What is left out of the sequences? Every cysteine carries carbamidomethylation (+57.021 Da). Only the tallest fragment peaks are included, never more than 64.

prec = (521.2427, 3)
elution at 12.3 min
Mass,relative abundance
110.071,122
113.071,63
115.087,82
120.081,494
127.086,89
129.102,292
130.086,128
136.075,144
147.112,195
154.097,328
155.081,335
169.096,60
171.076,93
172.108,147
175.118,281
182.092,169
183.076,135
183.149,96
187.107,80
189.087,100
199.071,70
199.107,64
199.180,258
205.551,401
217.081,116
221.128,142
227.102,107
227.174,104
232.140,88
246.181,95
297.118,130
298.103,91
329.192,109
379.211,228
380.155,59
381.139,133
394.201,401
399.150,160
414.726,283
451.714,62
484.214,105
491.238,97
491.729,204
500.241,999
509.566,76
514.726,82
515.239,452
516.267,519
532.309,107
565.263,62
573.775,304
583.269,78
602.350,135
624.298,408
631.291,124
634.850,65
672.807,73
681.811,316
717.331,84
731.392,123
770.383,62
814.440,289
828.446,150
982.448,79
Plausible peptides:
  QADTFPDRDHFGR (0.99)
PTMs: none
Calculated monoisotopic mass: 1560.7070 Da
Bonds covered: 12 of 12
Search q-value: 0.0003
Protein match: Methylcrotonoyl-CoA carboxylase beta chain, mitochondrial (Mccc2, Q3ULD5)
Species: Mus musculus
Order not fixed by the main ion series: none
Annotated peaks: 110.07 -> immonium H, 120.08 -> immonium F, 172.11 -> a2, 175.12 -> y1, 182.09 -> b2-H2O, 183.08 -> b2-NH3, 189.09 -> internal-DT-CO, 199.07 -> internal-DT-H2O, 217.08 -> internal-DT, 232.14 -> y2, 297.12 -> b3-H2O, 298.10 -> b3-NH3, 379.21 -> y3, 394.20 -> y6²⁺, 399.15 -> b4-NH3, 451.71 -> y7²⁺, 484.21 -> internal-PDRD, 491.24 -> y8-H2O²⁺, 491.73 -> y8-NH3²⁺, 500.24 -> y8²⁺, 514.73 -> b9-H2O²⁺, 515.24 -> parent-H2O³⁺, 516.27 -> y4, 565.26 -> y9-NH3²⁺, 573.78 -> y9²⁺, 624.30 -> y10²⁺, 631.29 -> y5, 672.81 -> y11-H2O²⁺, 681.81 -> y11²⁺, 717.33 -> y12²⁺, 982.45 -> y8-NH3

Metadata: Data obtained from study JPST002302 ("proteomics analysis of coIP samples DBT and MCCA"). The origin of the sample is Mus musculus. Sample conditions: treatment: anti-MCCA antibody pull-down. Proteolysis: trypsin. Measured on Q Exactive (HCD).